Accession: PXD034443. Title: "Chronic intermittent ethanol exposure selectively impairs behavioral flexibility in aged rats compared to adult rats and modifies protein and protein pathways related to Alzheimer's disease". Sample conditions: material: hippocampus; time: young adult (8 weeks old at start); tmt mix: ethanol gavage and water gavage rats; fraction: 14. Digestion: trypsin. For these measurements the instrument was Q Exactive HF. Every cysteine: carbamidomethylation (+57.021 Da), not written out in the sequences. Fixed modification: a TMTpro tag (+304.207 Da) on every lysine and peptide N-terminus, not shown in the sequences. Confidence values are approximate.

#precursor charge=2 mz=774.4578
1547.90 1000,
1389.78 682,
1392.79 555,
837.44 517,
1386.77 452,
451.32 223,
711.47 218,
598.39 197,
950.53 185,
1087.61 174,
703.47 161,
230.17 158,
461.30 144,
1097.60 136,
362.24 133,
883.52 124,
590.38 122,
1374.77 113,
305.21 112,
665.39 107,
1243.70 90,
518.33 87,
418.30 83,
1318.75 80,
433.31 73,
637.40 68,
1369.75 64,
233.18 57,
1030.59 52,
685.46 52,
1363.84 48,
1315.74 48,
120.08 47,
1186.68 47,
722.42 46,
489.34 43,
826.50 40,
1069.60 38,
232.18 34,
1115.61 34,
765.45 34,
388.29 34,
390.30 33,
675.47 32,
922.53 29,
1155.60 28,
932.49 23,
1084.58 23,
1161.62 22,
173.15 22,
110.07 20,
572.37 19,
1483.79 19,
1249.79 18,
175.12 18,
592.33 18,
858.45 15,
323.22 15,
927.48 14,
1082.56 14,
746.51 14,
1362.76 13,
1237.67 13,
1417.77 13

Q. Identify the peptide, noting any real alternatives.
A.
1) GVGFGDIFK	very high

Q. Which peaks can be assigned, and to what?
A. 120.08 Imm-F | 305.21 whole tag | 362.24 b1 | 433.31 a2 | 451.32 y1 | 461.30 b2 | 518.33 b3 | 598.39 y2 | 637.40 a4 | 665.39 b4 | 711.47 y3 | 722.42 b5 | 765.45 p-H2O²⁺ | 826.50 y4 | 837.44 b6 | 883.52 y5 | 922.53 a7 | 950.53 b7 | 1030.59 y6 | 1069.60 y7-H2O | 1087.61 y7 | 1097.60 b8 | 1186.68 y8 | 1547.90 p

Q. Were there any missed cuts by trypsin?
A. The peptide contains none.

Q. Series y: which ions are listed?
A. y1, y2, y3, y4, y5, y6, y7 and y8.